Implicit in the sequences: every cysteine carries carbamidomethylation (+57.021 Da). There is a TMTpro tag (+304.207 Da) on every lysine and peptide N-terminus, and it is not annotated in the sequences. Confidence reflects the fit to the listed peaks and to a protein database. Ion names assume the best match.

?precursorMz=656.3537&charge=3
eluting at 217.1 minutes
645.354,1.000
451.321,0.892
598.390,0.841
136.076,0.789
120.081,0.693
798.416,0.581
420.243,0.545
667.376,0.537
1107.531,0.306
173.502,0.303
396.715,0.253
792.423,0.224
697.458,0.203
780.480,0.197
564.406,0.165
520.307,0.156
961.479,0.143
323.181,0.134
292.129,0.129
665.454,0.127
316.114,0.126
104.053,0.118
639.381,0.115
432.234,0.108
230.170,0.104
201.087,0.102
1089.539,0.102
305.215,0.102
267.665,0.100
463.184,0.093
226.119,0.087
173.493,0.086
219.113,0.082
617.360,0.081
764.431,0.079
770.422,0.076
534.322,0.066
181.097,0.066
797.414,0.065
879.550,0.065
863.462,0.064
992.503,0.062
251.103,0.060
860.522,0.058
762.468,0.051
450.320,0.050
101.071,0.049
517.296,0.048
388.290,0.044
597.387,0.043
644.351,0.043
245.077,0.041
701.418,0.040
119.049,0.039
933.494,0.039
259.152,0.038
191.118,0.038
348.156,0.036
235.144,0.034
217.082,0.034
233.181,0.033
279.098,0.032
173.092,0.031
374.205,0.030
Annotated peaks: 451.32 -> y(1)+ +K, 598.39 -> y(2)+ +F, 697.46 -> y(3)+ +V, 860.52 -> y(4)+ +Y, 420.24 -> b(1)+ +D, 517.30 -> b(2)+ +P, 645.35 -> b(3)+ +Q, 792.42 -> b(4)+ +F, 863.46 -> b(5)+ +A, 992.50 -> b(6)+ +E, 1107.53 -> b(7)+ +D, 617.36 -> a(3)+, 764.43 -> a(4)+, 173.09 -> int(AE-CO), 191.12 -> int(FA-CO), 201.09 -> int(AE), 217.08 -> int(ED-CO), 219.11 -> int(FA), 226.12 -> int(PQ), 245.08 -> int(ED), 251.10 -> int(DY-CO), 279.10 -> int(DY), 316.11 -> int(AED), 348.16 -> int(FAE), 463.18 -> int(FAED), 101.07 -> immonium Q, 120.08 -> immonium F, 136.08 -> immonium Y, 305.22 -> whole tag
Leading candidate: DPQFAEDYVFK 0.99
Molecular formula: C80[13C]14H137N15[15N]4O26; Theoretical neutral mass: 1966.0333 Da; Error: +3.0 ppm; Intensity explained: 61%; Bonds covered: 10 of 10; Protein: 5'-3' exoribonuclease 2 (Xrn2, Q9DBR1); Location: 757-767; Taxon: Mus musculus; Precursor neutral mass: 1966.039 Da; Residues the ladder does not order: none
Likely also present: TNFMYQVDTLK, 3+, precursor 656.70. Ions: 520.31 -> b(2)+, 564.41 -> y(2)+, 665.45 -> y(3)+, 667.38 -> b(3)+, 780.48 -> y(4)+, 798.42 -> b(4)+, 879.55 -> y(5)+, 961.48 -> b(5)+, 1089.54 -> b(6)+

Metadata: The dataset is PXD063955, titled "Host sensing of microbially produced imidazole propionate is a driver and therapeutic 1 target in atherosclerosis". Species of origin: Mus musculus. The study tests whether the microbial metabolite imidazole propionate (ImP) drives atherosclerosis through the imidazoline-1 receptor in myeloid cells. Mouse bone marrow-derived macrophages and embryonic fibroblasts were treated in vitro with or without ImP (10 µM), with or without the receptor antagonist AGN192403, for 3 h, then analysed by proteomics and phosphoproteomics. Proteolytic enzyme: trypsin. Instrument used: Orbitrap Fusion. Fragmentation used: HCD.